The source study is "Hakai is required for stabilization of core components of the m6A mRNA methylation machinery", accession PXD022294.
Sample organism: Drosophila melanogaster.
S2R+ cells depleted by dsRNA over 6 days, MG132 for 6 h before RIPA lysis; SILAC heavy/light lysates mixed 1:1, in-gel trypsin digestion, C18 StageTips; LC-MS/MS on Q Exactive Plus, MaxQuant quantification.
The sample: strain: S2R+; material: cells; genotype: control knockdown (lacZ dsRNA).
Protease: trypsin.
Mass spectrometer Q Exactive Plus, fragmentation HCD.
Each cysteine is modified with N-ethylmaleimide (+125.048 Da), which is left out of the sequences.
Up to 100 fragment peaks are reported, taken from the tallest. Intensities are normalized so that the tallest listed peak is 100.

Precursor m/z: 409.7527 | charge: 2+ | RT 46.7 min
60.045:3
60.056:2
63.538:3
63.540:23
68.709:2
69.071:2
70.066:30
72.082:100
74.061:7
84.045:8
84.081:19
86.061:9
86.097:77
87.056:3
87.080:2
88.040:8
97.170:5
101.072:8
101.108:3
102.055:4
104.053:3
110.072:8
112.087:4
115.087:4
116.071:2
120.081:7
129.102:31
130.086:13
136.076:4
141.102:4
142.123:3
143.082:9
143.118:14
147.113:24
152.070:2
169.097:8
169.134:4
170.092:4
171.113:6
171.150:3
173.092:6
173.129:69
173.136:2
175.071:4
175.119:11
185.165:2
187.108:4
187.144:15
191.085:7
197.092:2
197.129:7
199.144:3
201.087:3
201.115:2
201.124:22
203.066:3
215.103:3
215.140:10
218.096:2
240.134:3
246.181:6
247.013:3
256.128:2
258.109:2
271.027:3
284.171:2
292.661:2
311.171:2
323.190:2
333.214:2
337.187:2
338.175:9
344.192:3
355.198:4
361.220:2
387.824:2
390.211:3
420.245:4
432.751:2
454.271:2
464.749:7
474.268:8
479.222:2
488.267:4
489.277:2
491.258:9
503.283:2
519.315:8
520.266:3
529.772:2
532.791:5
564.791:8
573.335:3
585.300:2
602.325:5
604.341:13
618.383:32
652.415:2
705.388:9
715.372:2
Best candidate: TVVVSSVK
Assignment confidence: almost certain
Modified residues: none
Chemical formula: C36H67N9O12
Calculated monoisotopic mass: 817.4909 Da
Precursor mass error: -0.1 ppm
Cleavages seen: 6 of 7
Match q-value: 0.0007
From protein: Cullin-associated NEDD8-dissociated protein 1 (Cand1, Q9VKY2)
Position in protein: 999-1006
Organism: Drosophila melanogaster
Measured neutral mass: 817.491 Da
Peak annotations:
* 72.082 = immonium V
* 173.129 = a2+
* 618.383 = y6+
* 129.102 = y1-H2O+
* 147.113 = y1+
* 201.124 = b2+
* 84.081 = immonium K-NH3
* 130.086 = y1-NH3+
* 519.315 = y5+
* 74.061 = a1+
* 246.181 = y2+
* 420.245 = y4+
* 60.045 = immonium S
* 101.108 = immonium K
* 333.214 = y3+